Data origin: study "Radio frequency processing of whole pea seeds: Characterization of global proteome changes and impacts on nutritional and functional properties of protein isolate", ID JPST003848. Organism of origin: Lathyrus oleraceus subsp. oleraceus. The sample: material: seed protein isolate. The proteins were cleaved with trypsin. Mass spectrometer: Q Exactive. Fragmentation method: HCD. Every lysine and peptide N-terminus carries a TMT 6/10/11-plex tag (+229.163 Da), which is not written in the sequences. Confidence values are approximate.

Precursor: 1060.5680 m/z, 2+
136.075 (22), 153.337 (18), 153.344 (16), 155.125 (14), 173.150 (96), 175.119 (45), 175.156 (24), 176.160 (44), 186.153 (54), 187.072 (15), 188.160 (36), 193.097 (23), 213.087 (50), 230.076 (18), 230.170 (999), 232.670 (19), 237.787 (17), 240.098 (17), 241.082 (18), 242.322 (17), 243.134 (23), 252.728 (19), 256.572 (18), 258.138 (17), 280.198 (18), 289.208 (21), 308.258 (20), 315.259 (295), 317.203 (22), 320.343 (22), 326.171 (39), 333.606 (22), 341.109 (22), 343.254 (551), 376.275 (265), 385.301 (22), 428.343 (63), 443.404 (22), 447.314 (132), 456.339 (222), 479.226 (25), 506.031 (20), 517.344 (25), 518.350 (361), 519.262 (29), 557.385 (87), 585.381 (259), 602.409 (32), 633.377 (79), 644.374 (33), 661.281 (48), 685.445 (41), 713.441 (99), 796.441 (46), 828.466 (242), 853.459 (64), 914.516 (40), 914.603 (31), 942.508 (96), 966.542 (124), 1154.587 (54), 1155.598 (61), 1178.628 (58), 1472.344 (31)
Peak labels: y1 +K at 376.275, y2 +A at 447.314, y3 +A at 518.350, y4 +D at 633.377, y5 +Y at 796.441, y6 +G at 853.459, y7 +L at 966.542, y9 +PD at 1178.628, b1 +L at 343.254, b2 +L at 456.339, b3 +E at 585.381, b4 +Q at 713.441, b5 +D at 828.466, b6 +N at 942.508, b8 +PD at 1154.587, a1 at 315.259, a2 at 428.343, a3 at 557.385, a4 at 685.445, a6 at 914.516, internal DA at 187.072, internal PD at 213.087, internal DN at 230.076, internal LE at 243.134, internal PDL at 326.171, internal PDLGYD at 661.281, immonium Y at 136.075, whole tag at 230.170, b8 13C at 1155.598
Proposed sequence: LLEQDNPDLGYDAAK
Match probability: 0.99
Lower-ranked matches: none
PTMs: only the fixed ones
Chemical formula: C88[13C]8H152N20[15N]2O31
Monoisotopic mass: 2119.1203 Da
Precursor error: +0.5 ppm
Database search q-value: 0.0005
Neutral mass: 2119.121 Da